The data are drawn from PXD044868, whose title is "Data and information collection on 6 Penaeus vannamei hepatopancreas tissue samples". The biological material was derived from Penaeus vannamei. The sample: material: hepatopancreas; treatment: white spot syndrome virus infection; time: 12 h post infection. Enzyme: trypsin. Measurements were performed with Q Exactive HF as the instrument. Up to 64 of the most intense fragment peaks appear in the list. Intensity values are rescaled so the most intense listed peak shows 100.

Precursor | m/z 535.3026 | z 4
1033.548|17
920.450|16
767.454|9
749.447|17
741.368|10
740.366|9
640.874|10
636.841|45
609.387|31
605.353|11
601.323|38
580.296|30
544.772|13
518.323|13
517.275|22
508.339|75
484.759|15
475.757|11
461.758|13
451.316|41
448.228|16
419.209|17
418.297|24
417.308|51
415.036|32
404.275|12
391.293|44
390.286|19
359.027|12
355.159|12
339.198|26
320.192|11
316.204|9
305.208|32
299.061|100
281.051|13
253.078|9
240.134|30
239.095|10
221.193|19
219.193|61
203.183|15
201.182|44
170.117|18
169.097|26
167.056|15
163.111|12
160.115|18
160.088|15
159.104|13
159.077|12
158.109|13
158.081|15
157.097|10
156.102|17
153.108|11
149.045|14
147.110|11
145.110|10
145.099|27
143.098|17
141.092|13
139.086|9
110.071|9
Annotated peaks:
451.316: y1
508.339: y2
609.387: y3
767.454: y5
1033.548: b7
517.275: b7++
601.323: b9++
636.841: b10++
749.447: y5-H2O
240.134: internal PAA
355.159: internal ADPA
605.353: internal GK(itraq8)D
ID: IGK(itraq8)DEADPAAVSATGK(itraq8) (prob. 0.90)
Chemical formula: C78[13C]14H156N24[15N]2O31
Precursor error: -1.3 ppm
Bonds covered: 7 of 15
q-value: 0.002
Measured neutral mass: 2137.181 Da
Residues the ladder does not order: I1-D7, P8-A9, S12-A13